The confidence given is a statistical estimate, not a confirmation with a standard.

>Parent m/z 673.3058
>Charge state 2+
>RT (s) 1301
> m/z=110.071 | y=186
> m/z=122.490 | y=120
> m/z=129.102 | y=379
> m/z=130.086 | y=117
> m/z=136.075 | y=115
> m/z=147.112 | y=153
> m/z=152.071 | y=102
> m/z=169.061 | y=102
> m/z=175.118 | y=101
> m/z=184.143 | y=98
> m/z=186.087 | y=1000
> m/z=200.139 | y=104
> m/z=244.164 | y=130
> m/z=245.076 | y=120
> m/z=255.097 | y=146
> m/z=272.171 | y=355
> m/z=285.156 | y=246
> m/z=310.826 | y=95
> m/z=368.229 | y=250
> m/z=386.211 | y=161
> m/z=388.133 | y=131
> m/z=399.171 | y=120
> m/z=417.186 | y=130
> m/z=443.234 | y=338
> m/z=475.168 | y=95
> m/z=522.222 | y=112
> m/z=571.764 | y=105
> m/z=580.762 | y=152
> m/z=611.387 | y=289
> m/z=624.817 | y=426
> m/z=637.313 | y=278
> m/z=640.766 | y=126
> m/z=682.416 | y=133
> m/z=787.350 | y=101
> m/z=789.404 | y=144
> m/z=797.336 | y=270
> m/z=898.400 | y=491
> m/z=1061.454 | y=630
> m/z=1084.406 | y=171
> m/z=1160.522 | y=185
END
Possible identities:
- GQVYTC[Carbamidomethyl]GHGPGGR (very high)
Modifications: carbamidomethylation on C6; Molecular formula: C55H84N20O18S; Precursor mass error: -1.7 ppm; Matched intensity: 54%; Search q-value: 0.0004; From protein: Inhibitor of Bruton tyrosine kinase (IBTK, Q9P2D0); Protein's organism: Homo sapiens; Precursor neutral mass: 1344.597 Da; Order taken from the database: G1-Q2, G7-H8, P10-G12
Interpreted peaks: 175.118 (y1+), 386.211 (y4+), 443.234 (y5+), 637.313 (y7+), 797.336 (y8+), 399.171 (y8++), 898.400 (y9+), 1061.454 (y10+), 1160.522 (y11+), 580.762 (y11++), 186.087 (b2+), 285.156 (b3+), 522.222 (y10-H2O++), 571.764 (y11-H2O++), 169.061 (b2-NH3+), 110.071 (immonium H), 136.075 (immonium Y)

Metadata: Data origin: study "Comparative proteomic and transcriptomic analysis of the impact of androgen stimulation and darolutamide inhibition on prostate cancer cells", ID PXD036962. Organism of origin: Homo sapiens. Androgen-sensitive VCaP prostate cancer cells were stimulated with the synthetic androgen R1881 and treated with the AR antagonist darolutamide, and profiled by label-free proteomics at two time points. The study compares protein responses with transcript responses to androgen stimulation and AR inhibition. The sample: strain: VCaP; material: prostate cancer cell line. Proteins were cut into peptides with trypsin. Instrument: Q Exactive Plus; fragmentation: HCD.